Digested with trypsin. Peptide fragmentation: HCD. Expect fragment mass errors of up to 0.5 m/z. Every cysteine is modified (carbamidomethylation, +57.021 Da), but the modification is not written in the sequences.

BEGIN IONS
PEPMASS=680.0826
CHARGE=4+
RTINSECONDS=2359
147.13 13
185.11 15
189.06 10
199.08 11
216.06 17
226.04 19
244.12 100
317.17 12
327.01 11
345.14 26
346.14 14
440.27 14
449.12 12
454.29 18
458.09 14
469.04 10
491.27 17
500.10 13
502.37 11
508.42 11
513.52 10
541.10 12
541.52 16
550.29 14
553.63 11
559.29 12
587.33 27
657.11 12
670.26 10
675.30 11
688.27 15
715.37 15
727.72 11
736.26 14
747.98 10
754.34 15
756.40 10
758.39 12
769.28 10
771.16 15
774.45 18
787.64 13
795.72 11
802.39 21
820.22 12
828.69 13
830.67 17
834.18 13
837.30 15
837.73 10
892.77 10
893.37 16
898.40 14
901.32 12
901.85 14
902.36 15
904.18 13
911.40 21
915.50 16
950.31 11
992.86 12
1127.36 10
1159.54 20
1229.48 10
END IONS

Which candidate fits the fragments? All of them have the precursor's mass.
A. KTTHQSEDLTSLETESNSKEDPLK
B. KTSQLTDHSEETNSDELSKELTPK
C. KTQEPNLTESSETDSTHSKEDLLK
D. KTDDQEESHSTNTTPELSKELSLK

Option B, KTSQLTDHSEETNSDELSKELTPK. Counting the matched b and y ions gives 8 for A, 23 for B, 8 for C and 10 for D.

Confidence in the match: 0.99
What each peak is:
  147.13 y_1
  244.12 y_2
  345.14 y_3
  587.33 y_5
  715.37 y_6
  802.39 y_7
  915.50 y_8
  1159.54 y_10
  904.18 y_16²⁺
  317.17 b_3
  774.45 b_7
  911.40 b_8
  736.26 b_13²⁺
  837.30 b_15²⁺
  902.36 b_16²⁺
  440.27 y_4-H2O
  670.26 b_12-H2O²⁺
  992.86 b_18-H2O²⁺